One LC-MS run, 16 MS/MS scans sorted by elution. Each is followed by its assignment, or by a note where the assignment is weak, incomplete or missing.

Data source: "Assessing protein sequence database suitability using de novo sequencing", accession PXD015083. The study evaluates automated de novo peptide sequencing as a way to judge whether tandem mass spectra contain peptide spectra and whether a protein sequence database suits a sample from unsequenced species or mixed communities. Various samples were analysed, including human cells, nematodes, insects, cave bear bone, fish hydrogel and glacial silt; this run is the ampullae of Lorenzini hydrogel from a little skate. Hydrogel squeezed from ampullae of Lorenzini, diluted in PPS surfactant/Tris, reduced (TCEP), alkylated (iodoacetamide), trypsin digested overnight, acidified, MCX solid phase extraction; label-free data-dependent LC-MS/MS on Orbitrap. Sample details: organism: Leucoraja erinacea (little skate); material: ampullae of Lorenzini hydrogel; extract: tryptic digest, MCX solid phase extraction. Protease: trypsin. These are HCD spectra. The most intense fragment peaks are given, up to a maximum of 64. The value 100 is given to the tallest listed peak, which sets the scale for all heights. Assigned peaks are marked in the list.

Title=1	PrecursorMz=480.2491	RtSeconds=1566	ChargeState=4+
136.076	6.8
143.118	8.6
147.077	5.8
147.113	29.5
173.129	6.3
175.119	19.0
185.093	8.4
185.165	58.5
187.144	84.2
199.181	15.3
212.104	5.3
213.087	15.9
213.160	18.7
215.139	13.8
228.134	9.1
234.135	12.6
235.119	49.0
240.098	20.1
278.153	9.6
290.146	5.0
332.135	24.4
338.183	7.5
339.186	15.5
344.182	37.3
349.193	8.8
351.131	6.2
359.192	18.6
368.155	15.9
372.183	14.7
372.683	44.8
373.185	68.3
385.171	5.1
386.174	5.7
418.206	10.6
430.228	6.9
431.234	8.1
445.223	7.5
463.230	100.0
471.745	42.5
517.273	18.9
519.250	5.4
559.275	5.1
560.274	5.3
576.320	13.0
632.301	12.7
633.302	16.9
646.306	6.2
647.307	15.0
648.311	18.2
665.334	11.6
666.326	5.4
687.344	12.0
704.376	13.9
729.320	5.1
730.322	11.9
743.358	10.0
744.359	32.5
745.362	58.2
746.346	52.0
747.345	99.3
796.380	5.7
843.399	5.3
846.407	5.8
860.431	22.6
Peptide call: unassigned

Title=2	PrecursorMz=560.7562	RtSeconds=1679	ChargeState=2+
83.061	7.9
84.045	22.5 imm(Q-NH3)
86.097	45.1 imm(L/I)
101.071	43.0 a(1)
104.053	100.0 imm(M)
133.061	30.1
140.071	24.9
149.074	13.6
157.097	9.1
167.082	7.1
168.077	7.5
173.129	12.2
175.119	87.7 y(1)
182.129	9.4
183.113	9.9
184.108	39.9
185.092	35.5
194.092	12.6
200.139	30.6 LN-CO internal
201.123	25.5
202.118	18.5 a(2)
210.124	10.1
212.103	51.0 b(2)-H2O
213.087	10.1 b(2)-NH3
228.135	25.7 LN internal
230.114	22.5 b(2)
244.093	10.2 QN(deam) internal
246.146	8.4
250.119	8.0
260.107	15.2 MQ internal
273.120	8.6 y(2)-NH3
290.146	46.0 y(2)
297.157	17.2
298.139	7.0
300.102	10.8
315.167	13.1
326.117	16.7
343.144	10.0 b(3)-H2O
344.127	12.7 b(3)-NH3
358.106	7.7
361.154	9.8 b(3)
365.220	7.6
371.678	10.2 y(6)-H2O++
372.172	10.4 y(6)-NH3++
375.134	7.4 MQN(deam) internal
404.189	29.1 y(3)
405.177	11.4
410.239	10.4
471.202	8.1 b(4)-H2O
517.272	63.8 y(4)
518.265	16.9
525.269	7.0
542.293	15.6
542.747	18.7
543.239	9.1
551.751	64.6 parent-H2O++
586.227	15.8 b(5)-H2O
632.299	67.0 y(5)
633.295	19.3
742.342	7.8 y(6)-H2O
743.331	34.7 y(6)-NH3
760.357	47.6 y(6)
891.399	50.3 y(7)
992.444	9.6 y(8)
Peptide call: QTMQN(deam)LNDR
P(correct): 0.80
Could also be: QTMQNLN(deam)DR (prob. 0.20)
Source protein: Keratin, type I cytoskeletal 24 (KRT24, Q2M2I5)

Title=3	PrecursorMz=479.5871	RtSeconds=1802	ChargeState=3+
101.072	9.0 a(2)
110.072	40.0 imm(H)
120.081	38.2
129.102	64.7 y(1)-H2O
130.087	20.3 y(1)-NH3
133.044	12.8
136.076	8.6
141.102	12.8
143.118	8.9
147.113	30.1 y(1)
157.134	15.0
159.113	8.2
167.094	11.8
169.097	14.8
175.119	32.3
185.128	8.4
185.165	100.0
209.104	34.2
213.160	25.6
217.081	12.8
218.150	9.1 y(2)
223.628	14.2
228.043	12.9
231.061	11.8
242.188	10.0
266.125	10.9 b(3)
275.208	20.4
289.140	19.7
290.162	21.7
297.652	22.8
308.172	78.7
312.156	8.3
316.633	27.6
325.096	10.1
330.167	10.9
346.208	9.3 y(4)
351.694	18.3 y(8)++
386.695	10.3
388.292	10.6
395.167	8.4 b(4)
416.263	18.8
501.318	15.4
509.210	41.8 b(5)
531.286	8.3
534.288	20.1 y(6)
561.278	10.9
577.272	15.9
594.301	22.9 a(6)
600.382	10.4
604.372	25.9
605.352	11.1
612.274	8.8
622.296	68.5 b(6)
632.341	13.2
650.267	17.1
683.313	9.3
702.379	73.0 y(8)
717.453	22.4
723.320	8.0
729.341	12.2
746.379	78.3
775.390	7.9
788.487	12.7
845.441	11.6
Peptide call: GAHQ(deam)NIIPASTGAAK
P(correct): 0.85
Could also be: GAHQN(deam)IIPASTGAAK (prob. 0.15)
Molecular formula: C61H101N19O21 | Explained intensity: 32%

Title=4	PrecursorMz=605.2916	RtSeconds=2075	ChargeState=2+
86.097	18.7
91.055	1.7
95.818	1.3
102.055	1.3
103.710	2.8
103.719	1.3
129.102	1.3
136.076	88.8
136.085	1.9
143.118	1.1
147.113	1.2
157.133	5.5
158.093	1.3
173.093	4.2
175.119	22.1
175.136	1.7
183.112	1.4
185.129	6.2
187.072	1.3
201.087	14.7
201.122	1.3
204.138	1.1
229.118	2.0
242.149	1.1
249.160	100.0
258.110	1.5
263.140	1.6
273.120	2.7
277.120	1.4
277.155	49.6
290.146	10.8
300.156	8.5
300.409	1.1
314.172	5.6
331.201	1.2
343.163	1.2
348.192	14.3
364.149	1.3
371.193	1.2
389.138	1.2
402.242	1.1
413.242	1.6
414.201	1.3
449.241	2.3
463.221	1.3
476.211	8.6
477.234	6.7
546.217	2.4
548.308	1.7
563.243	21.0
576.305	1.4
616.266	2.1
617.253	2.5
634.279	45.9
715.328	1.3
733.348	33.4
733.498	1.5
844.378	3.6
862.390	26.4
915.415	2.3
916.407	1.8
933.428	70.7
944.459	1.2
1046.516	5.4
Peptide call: unknown

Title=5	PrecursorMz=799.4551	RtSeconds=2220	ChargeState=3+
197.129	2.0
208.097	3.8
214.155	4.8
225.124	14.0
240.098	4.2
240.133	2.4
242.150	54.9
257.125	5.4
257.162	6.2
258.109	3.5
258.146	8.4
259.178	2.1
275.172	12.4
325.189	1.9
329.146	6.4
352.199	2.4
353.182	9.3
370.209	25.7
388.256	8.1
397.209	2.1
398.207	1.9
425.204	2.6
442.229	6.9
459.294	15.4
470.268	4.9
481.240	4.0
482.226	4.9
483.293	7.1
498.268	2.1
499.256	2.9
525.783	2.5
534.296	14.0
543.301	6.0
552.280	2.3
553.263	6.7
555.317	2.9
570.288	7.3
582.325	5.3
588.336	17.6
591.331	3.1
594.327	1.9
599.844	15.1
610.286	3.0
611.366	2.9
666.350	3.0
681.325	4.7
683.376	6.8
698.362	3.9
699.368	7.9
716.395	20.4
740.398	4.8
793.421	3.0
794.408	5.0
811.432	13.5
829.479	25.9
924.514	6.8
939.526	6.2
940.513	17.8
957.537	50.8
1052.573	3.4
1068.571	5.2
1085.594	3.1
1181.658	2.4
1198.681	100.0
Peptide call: not identified

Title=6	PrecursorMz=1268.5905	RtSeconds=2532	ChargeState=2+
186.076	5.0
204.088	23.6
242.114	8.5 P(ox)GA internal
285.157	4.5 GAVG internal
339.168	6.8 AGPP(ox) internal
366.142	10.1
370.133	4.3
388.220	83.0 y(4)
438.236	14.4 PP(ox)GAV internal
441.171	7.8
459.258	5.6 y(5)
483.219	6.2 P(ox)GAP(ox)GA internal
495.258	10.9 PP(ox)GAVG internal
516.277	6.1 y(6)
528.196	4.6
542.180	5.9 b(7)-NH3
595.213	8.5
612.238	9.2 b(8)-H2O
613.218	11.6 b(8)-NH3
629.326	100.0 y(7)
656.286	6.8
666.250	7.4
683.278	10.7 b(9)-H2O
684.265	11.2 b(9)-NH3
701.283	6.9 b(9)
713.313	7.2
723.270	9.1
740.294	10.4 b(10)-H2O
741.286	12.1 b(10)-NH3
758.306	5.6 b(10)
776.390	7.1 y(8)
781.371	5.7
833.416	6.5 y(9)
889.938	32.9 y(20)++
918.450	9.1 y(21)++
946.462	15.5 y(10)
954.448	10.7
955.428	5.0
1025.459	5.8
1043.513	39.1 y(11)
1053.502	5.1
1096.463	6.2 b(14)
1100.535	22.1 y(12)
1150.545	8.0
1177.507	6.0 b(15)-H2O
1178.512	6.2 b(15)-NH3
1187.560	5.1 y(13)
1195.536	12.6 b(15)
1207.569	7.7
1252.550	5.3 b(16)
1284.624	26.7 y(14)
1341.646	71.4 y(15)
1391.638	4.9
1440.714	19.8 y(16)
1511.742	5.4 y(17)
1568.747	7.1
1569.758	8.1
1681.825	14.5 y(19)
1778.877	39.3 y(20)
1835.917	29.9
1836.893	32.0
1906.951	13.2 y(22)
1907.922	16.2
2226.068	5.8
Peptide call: GNDGASGAAGPP(ox)GAVGPSGPP(ox)GFP(ox)GAP(ox)GAK
P(correct): 0.75

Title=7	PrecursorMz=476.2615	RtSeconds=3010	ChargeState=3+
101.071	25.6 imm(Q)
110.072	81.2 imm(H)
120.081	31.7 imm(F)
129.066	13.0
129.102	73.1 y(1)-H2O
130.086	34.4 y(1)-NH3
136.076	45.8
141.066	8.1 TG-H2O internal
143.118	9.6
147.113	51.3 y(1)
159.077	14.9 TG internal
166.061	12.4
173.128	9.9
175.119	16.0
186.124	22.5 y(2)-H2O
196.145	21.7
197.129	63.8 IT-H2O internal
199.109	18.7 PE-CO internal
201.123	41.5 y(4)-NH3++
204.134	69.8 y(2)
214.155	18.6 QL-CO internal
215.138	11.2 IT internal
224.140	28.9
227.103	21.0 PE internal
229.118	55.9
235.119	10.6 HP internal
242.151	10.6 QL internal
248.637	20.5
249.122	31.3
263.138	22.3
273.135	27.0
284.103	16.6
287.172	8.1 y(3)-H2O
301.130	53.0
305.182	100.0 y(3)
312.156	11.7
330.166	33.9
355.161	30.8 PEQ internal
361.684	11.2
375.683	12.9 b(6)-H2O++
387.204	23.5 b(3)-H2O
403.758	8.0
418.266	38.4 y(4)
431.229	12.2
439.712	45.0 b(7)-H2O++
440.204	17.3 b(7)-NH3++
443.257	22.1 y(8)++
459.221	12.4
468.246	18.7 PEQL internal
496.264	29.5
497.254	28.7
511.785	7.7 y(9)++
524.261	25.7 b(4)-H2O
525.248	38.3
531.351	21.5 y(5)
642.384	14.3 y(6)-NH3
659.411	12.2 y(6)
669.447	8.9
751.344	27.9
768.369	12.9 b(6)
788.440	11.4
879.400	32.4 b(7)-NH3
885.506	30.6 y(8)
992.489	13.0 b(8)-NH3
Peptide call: (cam)-SLFHPEQLITGK
P(correct): 0.45

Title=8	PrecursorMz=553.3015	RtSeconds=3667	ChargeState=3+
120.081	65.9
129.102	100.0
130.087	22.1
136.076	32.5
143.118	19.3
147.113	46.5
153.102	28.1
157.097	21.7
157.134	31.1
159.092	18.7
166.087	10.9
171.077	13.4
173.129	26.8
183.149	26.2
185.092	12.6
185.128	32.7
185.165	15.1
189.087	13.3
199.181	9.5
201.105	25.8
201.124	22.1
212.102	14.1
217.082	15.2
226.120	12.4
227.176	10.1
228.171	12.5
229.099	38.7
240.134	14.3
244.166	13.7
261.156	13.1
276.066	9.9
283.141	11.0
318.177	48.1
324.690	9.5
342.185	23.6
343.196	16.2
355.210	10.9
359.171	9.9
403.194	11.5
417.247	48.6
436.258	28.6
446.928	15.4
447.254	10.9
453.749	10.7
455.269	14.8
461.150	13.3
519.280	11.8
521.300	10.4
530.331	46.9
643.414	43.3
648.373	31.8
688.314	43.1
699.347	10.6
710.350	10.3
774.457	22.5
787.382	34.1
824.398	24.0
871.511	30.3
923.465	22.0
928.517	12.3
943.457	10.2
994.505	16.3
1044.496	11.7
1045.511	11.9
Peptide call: no reliable match

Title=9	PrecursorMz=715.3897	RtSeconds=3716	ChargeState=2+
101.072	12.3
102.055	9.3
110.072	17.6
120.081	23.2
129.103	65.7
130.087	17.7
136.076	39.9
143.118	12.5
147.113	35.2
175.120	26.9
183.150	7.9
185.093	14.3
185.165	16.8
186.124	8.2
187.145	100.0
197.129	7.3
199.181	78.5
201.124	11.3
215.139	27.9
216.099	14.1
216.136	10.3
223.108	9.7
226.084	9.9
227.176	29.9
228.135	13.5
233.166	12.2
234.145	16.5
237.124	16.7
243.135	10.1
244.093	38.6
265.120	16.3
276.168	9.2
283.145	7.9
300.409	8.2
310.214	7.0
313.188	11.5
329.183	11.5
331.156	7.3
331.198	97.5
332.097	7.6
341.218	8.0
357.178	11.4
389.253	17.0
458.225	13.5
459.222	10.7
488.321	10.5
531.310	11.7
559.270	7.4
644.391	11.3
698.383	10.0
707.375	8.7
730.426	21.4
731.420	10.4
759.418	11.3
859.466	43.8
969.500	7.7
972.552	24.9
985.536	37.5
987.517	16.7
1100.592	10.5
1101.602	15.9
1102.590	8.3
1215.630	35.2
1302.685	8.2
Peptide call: unknown

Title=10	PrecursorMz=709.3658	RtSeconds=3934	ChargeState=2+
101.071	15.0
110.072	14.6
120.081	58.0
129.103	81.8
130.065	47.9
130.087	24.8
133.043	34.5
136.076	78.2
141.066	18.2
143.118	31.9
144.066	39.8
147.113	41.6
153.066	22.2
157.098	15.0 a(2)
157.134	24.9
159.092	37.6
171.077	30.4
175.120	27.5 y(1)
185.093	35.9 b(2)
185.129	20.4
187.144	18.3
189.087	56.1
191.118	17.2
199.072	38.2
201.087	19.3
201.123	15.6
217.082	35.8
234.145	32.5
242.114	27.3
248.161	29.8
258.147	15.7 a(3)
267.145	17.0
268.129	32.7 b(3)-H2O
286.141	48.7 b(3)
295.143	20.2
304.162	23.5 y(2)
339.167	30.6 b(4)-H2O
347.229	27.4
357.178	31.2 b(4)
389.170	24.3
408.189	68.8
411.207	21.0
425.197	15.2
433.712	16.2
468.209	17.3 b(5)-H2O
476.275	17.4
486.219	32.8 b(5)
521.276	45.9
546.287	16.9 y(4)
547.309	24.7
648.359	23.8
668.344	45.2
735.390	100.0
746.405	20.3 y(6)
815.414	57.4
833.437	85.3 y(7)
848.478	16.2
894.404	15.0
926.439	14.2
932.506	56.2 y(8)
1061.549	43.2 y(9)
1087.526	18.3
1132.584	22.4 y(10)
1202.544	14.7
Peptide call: (+26)-TGTAEVSSILEER
P(correct): 0.70

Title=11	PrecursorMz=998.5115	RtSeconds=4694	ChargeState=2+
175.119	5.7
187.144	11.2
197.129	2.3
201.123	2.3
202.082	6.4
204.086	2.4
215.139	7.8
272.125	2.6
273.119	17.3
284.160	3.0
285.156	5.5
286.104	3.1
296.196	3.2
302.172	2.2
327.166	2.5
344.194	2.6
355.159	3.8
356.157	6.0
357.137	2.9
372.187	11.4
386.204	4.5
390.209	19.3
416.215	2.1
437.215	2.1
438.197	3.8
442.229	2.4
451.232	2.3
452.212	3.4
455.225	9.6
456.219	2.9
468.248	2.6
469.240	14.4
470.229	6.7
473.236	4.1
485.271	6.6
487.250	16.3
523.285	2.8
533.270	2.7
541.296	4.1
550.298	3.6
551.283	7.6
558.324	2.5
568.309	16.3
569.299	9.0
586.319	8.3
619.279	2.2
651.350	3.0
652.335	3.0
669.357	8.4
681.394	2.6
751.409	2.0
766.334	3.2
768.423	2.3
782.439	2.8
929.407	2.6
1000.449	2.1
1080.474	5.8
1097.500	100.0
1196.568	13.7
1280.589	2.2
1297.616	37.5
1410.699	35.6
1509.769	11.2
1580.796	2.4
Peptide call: no reliable match

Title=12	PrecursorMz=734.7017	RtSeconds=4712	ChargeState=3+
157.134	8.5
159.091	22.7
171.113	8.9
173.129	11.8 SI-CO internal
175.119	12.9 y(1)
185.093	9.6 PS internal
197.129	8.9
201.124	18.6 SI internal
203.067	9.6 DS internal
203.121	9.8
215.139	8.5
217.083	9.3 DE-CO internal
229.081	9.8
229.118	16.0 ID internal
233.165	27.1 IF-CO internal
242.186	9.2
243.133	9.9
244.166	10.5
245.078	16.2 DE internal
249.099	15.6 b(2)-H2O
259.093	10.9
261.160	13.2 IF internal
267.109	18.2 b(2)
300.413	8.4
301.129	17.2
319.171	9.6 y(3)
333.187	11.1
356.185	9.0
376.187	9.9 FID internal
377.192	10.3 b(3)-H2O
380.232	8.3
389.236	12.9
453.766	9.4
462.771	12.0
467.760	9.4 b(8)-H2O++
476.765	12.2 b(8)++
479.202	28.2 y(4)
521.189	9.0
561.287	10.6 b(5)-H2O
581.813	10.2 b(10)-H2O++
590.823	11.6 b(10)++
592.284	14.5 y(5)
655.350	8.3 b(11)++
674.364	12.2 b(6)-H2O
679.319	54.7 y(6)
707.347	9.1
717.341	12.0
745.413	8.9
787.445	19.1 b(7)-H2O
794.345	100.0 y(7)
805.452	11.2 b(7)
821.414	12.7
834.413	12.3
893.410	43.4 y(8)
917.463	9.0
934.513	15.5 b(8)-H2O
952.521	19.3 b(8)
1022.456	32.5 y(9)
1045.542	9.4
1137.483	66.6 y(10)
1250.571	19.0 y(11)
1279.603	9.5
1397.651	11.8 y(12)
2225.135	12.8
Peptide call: Q(deam)HKPSIIFIDEVDSLC(cam)GSR
P(correct): 0.99
Molecular formula: C95H152N26O32S | Explained intensity: 70%

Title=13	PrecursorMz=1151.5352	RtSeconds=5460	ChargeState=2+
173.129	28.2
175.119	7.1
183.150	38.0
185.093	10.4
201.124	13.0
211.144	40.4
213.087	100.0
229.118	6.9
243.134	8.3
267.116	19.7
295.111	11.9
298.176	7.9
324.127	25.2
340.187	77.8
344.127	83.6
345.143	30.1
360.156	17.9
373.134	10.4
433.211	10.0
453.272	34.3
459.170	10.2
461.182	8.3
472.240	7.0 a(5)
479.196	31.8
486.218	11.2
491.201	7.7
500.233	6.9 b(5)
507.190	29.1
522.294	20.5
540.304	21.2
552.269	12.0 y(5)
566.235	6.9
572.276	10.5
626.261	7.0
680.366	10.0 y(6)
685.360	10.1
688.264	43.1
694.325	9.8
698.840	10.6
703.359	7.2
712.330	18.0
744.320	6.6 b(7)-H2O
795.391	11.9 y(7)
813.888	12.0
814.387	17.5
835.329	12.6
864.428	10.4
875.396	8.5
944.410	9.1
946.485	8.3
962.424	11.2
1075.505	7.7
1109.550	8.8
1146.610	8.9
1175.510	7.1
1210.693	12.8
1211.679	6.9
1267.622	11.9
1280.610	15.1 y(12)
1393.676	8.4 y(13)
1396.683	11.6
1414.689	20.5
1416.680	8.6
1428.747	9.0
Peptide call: GVDDLDFFIGDEAIDKPTYAT
P(correct): 0.80

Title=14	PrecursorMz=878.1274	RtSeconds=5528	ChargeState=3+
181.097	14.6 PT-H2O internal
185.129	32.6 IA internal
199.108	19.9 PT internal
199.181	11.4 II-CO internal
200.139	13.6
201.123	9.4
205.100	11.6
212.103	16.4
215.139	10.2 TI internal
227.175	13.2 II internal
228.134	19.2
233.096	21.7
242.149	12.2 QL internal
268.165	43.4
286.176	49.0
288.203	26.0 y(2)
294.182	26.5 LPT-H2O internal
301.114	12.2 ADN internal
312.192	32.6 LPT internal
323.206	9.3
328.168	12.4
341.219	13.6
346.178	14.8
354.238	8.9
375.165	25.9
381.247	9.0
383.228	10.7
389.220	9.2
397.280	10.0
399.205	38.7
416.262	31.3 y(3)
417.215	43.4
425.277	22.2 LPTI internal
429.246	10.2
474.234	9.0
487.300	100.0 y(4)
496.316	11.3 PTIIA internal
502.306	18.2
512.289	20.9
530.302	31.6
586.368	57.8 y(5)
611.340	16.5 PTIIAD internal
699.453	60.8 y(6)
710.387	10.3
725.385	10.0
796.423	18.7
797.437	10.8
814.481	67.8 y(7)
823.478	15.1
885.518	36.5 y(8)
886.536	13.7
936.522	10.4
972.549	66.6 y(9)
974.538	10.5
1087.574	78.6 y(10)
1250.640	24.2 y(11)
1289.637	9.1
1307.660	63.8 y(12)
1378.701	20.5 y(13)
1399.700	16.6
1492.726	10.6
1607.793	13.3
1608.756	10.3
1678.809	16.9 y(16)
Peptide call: LRM(ox)LPTIIADNAGYDSADLVAQLR
P(correct): 0.60
Could also be: LRMLP(ox)TIIADNAGYDSADLVAQLR (prob. 0.35)

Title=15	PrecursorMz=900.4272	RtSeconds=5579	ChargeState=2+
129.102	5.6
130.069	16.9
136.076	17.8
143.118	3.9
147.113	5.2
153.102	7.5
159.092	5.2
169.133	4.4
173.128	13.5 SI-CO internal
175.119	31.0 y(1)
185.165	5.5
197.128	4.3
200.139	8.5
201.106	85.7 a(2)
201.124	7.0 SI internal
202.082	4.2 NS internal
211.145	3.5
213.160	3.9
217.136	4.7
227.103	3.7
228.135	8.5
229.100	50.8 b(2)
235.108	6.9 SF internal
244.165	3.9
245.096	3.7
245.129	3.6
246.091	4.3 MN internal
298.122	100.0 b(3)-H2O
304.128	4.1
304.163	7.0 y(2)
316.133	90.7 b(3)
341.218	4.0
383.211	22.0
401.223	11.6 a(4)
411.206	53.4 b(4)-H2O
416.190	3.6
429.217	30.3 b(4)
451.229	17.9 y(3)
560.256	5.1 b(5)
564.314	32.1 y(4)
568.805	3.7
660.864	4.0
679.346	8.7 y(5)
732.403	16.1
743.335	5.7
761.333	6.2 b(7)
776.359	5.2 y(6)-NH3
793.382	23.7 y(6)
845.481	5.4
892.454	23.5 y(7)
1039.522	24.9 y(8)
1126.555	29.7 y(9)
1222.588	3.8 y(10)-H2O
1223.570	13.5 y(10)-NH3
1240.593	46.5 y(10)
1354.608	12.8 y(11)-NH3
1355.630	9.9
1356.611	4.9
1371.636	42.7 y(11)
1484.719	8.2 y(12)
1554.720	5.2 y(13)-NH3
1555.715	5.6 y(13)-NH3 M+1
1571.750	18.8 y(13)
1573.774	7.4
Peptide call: (+26)-AMSIMNSFVNDIFER
P(correct): 0.90
Explained intensity: 80%

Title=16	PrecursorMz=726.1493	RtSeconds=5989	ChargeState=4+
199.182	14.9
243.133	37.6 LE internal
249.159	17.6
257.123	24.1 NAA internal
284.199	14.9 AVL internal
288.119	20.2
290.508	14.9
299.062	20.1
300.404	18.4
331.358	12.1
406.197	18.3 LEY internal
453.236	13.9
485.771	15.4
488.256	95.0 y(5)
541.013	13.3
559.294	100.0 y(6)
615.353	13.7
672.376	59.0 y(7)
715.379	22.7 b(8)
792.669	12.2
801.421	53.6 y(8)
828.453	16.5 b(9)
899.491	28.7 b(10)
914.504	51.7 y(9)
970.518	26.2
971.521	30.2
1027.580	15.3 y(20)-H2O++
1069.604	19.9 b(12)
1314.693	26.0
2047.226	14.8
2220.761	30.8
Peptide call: VGAGAPVYLAAVLEYLVAEVLELAGNAAR with an M+2 precursor
P(correct): 0.90
Molecular formula: C133H215N33O39 | Explained intensity: 64% | Source protein: Histone H2A (LOC103507294, A0A1S4E9L2)